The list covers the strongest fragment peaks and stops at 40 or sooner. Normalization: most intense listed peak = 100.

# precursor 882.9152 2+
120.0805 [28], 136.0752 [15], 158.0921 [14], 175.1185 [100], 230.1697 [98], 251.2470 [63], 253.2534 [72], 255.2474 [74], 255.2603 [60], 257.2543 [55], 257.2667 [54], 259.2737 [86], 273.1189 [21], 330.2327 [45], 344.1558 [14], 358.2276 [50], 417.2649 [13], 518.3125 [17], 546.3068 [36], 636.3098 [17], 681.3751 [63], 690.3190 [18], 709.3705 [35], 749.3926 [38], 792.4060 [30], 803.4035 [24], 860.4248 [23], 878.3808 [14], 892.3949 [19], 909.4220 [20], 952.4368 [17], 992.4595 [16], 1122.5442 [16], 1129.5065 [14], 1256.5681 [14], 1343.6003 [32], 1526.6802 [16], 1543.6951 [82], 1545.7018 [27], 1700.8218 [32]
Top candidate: (tmt)-QSTYM(ox)C(cam)LGAFADR
Assignment confidence: 99%
Elemental formula: C72[13C]4H118N19[15N]O24S2
Monoisotopic mass: 1763.8174 Da
Matched intensity: 52%
Bonds covered: 7 of 12
Organism: Mytilus galloprovincialis
Peak assignments:
175.1185 y1
636.3098 y6
749.3926 y7
909.4220 y8
358.2276 b1
546.3068 b3
709.3705 b4
158.0921 y1-NH3
273.1189 y2-NH3
344.1558 y3-NH3
892.3949 y8-NH3
992.4595 y9-CH4SO
1256.5681 y11-CH4SO
1343.6003 y12-CH4SO
792.4060 b5-CH4SO
952.4368 b6-CH4SO
1122.5442 b8-CH4SO
330.2327 a1
417.2649 a2
518.3125 a3
681.3751 a4
120.0805 F immonium
136.0752 Y immonium
230.1697 whole tag

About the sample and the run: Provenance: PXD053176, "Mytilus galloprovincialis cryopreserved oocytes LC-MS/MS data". Source organism: Mytilus galloprovincialis. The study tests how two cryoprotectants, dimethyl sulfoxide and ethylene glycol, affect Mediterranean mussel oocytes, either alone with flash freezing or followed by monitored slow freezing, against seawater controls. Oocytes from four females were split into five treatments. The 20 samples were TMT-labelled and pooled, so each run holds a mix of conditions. Protein extraction, acetone precipitation, TCEP reduction, iodoacetamide alkylation, trypsin digestion, TMT10plex labelling, multiplexing and pre-fractionation into 8 fractions; LC-ESI-MS/MS on an LTQ Orbitrap Elite. The sample: material: oocytes; multiplexed conditions: seawater control, DMSO 1.5 M, ethylene glycol 1.5 M, each cryoprotectant with flash freezing or monitored slow freezing; fraction: 5. Protein cleavage by trypsin. What were the spectra measured on? LTQ Orbitrap Elite.